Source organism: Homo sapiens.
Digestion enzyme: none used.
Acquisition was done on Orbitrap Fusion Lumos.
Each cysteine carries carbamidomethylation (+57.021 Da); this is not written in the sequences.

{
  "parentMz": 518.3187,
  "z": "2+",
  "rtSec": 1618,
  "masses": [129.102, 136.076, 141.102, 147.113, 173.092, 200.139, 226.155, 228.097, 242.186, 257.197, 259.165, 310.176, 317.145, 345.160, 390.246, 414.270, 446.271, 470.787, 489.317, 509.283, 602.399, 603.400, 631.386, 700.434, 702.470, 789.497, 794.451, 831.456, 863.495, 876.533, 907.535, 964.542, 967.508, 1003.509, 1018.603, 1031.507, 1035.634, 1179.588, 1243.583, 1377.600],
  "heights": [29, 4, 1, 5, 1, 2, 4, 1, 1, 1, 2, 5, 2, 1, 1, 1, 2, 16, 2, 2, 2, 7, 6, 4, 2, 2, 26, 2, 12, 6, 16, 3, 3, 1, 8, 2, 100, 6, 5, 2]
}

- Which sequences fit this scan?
  KLYGKALSR
Probability correct: 0.95

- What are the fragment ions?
  446.271 y4 | 631.386 y6 | 794.451 y7 | 907.535 y8 | 242.186 b2 | 1035.634 precursor | 136.076 immonium Y

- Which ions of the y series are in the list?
  y4, y6, y7 and y8.

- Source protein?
  Zinc finger protein 491 (ZNF491, Q8N8L2), residues 246 to 254.

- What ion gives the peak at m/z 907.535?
  The ion observed at m/z 907.535 is y8. It represents the last 8 residues (LYGKALSR), charge 1+.